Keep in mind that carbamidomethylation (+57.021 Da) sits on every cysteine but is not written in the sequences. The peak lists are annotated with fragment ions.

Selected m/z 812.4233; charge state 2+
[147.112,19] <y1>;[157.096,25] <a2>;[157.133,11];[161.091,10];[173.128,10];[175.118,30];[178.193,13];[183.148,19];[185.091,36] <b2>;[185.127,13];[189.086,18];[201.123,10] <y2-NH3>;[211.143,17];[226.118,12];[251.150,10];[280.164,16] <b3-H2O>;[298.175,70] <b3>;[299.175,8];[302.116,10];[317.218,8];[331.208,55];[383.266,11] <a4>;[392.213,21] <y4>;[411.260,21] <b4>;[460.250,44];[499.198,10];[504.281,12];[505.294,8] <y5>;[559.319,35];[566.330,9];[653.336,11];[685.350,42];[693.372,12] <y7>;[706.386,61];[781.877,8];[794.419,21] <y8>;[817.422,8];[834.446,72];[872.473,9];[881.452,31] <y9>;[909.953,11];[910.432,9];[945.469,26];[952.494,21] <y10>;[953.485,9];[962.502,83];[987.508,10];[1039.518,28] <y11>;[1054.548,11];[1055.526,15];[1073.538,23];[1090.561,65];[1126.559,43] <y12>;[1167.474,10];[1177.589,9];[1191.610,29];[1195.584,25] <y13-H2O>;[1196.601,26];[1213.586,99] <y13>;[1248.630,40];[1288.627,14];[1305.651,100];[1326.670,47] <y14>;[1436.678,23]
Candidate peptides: {"SPILSSSASTSTLSSAK": 0.99}
Chemical formula: C67H118N18O28; Error: -2.6 ppm; Source protein: Testis-expressed protein 2 (TEX2, Q8IWB9); Residues: 170-186; Protein's organism: Homo sapiens; Measured neutral mass: 1622.832 Da

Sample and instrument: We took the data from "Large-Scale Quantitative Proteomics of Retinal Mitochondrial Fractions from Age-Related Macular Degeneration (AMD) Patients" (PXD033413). The biological source of the sample is Homo sapiens. Experimental condition: material: retinal pigment epithelium, organelle-enriched fraction; clinical group: no AMD (Minnesota Grading System stage 1). Peptides were generated by digestion with trypsin. MS/MS acquired on Orbitrap Fusion Lumos.